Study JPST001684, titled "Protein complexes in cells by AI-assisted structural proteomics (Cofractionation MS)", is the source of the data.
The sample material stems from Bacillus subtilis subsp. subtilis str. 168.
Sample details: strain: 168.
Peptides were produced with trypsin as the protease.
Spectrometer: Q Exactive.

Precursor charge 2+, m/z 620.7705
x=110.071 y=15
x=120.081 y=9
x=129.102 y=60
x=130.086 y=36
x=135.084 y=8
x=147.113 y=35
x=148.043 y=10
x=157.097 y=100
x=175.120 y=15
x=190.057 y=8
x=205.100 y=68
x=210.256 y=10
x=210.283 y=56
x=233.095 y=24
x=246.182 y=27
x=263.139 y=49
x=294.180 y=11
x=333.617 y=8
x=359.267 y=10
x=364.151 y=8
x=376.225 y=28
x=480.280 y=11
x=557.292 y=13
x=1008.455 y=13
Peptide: TMEDM(ox)HSVFK
Match probability: 90%
Lower-ranked matches: nothing close
Mods: oxidation on M5; Molecular formula: C52H81N13O18S2; Explained intensity: 47%; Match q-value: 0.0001; Protein's organism: Bacillus subtilis; Neutral mass: 1239.526 Da
Assigned peaks: y_1 at 147.113, y_2 at 294.180, y_4 at 480.280, b_2 at 233.095, y_1-H2O at 129.102, y_1-NH3 at 130.086, y_3-NH3 at 376.225, a_2 at 205.100, immonium H at 110.071, immonium F at 120.081